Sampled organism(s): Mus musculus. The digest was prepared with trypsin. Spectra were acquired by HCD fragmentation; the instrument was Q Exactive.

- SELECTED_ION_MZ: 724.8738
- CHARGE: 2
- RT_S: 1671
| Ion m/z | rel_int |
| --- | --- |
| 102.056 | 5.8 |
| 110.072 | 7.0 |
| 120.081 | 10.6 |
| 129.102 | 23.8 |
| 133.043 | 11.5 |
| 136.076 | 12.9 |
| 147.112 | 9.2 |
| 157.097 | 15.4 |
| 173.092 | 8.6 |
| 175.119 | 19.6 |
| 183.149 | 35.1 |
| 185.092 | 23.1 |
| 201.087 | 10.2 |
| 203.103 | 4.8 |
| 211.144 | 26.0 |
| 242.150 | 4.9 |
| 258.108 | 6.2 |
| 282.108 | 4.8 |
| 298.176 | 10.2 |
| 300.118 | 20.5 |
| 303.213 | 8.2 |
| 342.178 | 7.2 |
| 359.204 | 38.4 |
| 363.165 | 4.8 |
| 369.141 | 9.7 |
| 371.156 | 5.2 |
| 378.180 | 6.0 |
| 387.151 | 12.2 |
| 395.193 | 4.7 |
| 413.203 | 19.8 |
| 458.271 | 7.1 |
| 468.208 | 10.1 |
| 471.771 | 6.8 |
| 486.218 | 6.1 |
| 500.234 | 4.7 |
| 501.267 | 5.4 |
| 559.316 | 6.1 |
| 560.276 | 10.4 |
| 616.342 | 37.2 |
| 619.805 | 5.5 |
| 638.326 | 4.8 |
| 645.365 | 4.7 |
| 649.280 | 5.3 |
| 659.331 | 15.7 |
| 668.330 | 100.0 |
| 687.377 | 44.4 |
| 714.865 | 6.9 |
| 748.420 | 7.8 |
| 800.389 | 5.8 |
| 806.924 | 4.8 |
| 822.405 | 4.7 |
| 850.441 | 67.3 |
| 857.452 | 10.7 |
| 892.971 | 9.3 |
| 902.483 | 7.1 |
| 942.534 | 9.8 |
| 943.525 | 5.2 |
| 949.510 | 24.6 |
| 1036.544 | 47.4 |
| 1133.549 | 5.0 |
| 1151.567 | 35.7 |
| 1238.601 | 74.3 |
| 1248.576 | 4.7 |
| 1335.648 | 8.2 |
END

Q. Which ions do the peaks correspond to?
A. 175.119 is y1 +R, 359.204 is y3 +PS, 458.271 is y4 +V, 559.316 is y5 +T, 616.342 is y6 +G, 687.377 is y7 +A, 850.441 is y8 +Y, 949.510 is y9 +V, 1036.544 is y10 +S, 1151.567 is y11 +N(+0.98), 1238.601 is y12 +S, 619.805 is y12^2, 1335.648 is y13 +P, 668.330 is y13^2, 211.144 is b2 +LP, 298.176 is b3 +S, 413.203 is b4 +N(+0.98), 500.234 is b5 +S, 342.178 is y3-NH3, 1133.549 is y11-H2O, 659.331 is y13-H2O^2, 395.193 is b4-H2O, 183.149 is a2, 157.097 is internal PS-CO, 185.092 is internal PS, 282.108 is internal PSN(+0.98)-H2O, 300.118 is internal PSN(+0.98), 387.151 is internal PSN(+0.98)S, 486.218 is internal PSN(+0.98)SV, 649.280 is internal PSN(+0.98)SVY, 136.076 is Y immonium

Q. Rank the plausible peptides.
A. LPSN(+0.98)SVYAGTVPSR
Confidence: almost certain

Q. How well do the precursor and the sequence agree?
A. With a calculated m/z of 724.8726, the error comes to +1.6 ppm.

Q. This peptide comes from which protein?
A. Mitochondrial antiviral-signaling protein (Mavs, Q8VCF0), residues 326 to 339.